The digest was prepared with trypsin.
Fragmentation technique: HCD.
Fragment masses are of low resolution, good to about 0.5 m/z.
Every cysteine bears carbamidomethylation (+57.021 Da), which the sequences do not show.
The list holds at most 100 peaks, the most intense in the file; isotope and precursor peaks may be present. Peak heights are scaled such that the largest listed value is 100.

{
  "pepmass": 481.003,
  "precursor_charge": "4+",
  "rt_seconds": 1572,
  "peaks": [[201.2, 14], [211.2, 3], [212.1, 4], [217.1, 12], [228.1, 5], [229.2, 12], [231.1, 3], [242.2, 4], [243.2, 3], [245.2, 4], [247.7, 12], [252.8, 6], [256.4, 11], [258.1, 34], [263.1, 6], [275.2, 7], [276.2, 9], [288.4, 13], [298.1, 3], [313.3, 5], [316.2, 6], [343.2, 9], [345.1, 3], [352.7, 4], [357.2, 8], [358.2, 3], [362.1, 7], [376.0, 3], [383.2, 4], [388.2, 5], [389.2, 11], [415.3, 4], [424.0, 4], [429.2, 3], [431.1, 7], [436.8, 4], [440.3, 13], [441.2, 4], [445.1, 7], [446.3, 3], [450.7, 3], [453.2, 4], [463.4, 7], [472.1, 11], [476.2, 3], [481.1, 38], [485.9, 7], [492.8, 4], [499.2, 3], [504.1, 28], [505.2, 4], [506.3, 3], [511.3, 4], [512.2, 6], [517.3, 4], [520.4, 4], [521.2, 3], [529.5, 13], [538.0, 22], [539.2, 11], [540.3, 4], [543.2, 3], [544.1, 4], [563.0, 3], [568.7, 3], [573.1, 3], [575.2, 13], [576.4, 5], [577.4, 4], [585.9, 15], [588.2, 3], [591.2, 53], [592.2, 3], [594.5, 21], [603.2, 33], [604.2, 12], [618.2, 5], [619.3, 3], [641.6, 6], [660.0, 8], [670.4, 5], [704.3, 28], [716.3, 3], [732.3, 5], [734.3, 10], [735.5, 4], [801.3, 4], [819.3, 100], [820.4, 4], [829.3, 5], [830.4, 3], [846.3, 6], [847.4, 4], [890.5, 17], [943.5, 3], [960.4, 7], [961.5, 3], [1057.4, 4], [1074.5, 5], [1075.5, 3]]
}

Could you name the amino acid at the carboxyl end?
Lysine, symbol K.

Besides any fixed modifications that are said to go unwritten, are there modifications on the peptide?
Yes: oxidation on M4.

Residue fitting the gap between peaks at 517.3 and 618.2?
The gap equals 100.9 and corresponds to threonine (T), which has a residue mass of 101.0.

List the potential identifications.
KIDM[Oxidation]VMINNNNTELKK
Reliability: 99%

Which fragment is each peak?
242.2 (b2); 258.1 (y2-17); 275.2 (y2); 357.2 (b3); 388.2 (y3); 440.3 (y11(3+)); 504.1 (b4); 505.2 (b4 isotope); 517.3 (y4); 538.0 (y9(2+)); 575.2 (a5); 594.5 (y10(2+)); 603.2 (b5); 604.2 (b5 isotope); 618.2 (y5); 660.0 (y11(2+)); 732.3 (y6); 734.3 (b6); 819.3 (a7); 846.3 (y7); 960.4 (y8); 1074.5 (y9)